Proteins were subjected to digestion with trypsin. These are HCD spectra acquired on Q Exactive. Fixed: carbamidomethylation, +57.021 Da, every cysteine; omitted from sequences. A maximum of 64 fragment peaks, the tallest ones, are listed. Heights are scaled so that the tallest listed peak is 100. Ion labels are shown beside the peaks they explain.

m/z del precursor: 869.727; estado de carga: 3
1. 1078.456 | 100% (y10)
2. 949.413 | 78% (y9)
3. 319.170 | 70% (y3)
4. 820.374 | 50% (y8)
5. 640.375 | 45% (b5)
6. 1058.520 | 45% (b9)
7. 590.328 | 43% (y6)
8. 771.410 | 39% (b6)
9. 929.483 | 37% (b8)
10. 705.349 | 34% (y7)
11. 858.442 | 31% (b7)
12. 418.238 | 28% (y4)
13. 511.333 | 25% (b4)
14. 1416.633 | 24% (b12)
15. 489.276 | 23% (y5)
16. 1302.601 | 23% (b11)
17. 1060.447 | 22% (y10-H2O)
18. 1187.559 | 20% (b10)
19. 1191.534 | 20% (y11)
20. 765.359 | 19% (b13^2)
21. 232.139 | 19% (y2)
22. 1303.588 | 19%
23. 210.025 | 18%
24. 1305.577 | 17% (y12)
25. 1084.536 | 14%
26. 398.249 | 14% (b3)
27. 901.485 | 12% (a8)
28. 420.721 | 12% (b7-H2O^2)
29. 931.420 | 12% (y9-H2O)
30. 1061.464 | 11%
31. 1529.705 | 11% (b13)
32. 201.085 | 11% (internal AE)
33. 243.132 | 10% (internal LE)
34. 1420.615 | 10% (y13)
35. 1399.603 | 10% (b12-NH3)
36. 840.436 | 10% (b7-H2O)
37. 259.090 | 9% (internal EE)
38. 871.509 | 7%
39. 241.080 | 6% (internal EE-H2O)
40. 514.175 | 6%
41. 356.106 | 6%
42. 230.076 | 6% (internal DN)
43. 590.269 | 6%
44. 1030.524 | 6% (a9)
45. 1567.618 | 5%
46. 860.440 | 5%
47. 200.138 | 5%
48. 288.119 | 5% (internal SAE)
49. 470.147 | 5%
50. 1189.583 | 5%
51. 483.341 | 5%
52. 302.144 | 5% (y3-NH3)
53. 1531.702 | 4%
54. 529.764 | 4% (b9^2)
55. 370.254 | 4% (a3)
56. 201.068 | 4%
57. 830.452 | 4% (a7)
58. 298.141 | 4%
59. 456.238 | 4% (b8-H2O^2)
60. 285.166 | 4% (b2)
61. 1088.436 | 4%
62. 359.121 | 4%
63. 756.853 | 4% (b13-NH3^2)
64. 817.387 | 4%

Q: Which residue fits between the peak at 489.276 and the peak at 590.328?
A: Here the gap is 101.052, a match for threonine (T) with its residue mass of 101.048.

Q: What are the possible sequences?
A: RQILEMSAEEDNLEEDDTAVSGR 99%

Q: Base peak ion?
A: You are looking at y10 at m/z 1078.456, which corresponds to the last 10 residues (EEDDTAVSGR), charge 1+.

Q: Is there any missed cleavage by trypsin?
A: The count is 1, after R1.

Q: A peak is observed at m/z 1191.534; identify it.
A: What appears at m/z 1191.534 is y11, namely the last 11 residues (LEEDDTAVSGR), charge 1+.